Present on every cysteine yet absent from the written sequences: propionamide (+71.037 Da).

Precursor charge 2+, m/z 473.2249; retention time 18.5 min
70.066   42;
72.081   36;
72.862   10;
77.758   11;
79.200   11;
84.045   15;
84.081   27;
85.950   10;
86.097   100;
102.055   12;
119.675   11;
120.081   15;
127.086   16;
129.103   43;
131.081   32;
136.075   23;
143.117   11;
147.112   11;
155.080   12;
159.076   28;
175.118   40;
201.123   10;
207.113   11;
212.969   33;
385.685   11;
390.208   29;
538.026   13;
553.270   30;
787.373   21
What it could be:
1. ASSFYSQR - highly likely
Mods: none
Molecular formula: C41H60N12O14
Monoisotopic mass: 944.4352 Da
Precursor mass error: +0.1 ppm
Backbone bonds with an ion: 4 of 7
Protein match: Mitochondrial inner membrane m-AAA protease component paraplegin (SPG7, A0AAA9SJL3)
Protein's organism: Bos taurus
Measured neutral mass: 944.435 Da
Assignments: 175.118 -> y1+; 390.208 -> y3+; 553.270 -> y4+; 787.373 -> y6+; 159.076 -> b2+; 131.081 -> a2+; 84.045 -> immonium Q-NH3; 120.081 -> immonium F; 136.075 -> immonium Y

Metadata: Biological source: Bos taurus. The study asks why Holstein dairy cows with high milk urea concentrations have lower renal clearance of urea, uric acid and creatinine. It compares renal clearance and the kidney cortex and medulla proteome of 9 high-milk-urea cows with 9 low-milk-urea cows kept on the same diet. Sample details: strain: German Holstein; material: kidney cortex and medulla; medium: total mixed ration, 15% crude protein. The proteins were cleaved with trypsin. Measured on Q Exactive HF.